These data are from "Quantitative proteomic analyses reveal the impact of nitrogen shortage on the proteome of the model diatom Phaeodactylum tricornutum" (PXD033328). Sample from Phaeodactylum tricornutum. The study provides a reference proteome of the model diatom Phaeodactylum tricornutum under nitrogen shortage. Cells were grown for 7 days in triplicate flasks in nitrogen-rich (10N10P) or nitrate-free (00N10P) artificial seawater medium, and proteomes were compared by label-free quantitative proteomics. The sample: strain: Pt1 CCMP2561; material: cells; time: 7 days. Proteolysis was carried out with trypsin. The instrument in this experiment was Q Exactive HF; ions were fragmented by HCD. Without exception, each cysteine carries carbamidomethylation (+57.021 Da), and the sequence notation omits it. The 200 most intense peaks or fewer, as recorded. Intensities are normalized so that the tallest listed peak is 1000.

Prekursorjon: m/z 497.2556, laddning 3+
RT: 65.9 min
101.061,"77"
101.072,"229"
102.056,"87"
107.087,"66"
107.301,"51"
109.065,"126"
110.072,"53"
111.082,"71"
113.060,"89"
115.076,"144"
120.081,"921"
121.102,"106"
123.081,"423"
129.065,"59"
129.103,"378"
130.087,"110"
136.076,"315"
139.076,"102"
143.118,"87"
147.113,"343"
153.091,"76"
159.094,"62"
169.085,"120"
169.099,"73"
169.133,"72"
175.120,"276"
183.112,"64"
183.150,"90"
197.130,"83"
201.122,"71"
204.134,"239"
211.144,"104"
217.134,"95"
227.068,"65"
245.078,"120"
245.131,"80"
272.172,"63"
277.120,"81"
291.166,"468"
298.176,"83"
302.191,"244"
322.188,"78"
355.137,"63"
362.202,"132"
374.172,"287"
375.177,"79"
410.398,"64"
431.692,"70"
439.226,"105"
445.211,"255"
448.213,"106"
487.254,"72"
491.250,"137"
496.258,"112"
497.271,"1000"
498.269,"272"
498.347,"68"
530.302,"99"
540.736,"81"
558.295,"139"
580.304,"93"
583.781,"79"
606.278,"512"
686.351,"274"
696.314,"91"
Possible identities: {"APFEIQVVDEASGK": "99%"}
Formula: C66H104N16O23; Calculated monoisotopic mass: 1488.7460 Da; Error: -0.7 ppm; Cleavages seen: 10 of 13; Protein: ABC transporter domain-containing protein (PHATRDRAFT_27838, B7G0T6); Residues: 775-788; Species: Phaeodactylum tricornutum; Measured neutral mass: 1488.745 Da
Ions assigned:
101.072,imm Q
102.056,imm E
120.081,imm F
129.103,y_1-18
130.087,y_1-17
147.113,y_1
169.099,b_2
204.134,y_2
291.166,y_3
362.202,y_4
374.172,int(PFE)
375.177,int(PFE)+i
445.211,b_4
487.254,int(PFEI)
491.250,y_5
530.302,a_5
558.295,b_5
606.278,y_6
686.351,b_6